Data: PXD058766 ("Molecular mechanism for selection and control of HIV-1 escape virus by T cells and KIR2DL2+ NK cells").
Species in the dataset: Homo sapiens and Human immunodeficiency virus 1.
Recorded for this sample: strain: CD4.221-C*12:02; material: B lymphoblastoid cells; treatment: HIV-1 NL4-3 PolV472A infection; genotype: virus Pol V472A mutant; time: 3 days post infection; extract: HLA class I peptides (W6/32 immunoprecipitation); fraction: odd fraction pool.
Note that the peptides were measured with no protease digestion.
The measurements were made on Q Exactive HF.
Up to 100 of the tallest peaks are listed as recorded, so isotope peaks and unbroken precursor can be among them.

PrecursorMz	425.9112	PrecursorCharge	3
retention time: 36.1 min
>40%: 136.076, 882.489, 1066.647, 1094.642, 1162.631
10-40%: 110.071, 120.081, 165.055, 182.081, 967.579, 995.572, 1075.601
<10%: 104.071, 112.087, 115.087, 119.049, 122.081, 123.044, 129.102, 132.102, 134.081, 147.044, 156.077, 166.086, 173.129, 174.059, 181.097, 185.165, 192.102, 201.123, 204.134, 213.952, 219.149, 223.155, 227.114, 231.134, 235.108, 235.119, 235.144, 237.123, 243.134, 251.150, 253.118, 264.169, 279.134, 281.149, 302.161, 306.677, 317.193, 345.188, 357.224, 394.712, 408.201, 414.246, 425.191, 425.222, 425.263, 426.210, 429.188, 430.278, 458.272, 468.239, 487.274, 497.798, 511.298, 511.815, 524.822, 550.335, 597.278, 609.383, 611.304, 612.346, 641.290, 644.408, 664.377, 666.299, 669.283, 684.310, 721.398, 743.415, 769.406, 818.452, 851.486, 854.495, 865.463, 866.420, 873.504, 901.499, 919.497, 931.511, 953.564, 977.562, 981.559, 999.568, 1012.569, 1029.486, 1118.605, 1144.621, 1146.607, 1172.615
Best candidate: LSRTPGNRIVY
Est. probability: 99%
Elemental formula: C56H94N18O16
Mass error: +1.8 ppm
Matched intensity: 67%
Backbone bonds with an ion: 10 of 10
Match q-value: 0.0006
Source protein: Large ribosomal subunit protein eL34 (RPL34, P49207)
Position in protein: 22-32
Neutral mass: 1274.712 Da
Residues whose order the peaks leave open: none
Matched peaks:
ion	m/z
y1	182.081
y2	281.149
y4	550.335
y5	664.377
y6	721.398
y7	818.452
y8	919.497
y9	1075.601
y10	1162.631
b2	201.123
b3	357.224
b4	458.272
b6	612.346
b6++	306.677
b8	882.489
b9	995.572
b10	1094.642
y10-H2O	1144.621
b8-NH3	865.463
b9-H2O	977.562
a2	173.129
a4	430.278
a8	854.495
a9	967.579
a10	1066.647
SRT internal	345.188
PGNR internal	425.222
imm R-NH3	112.087
imm Y	136.076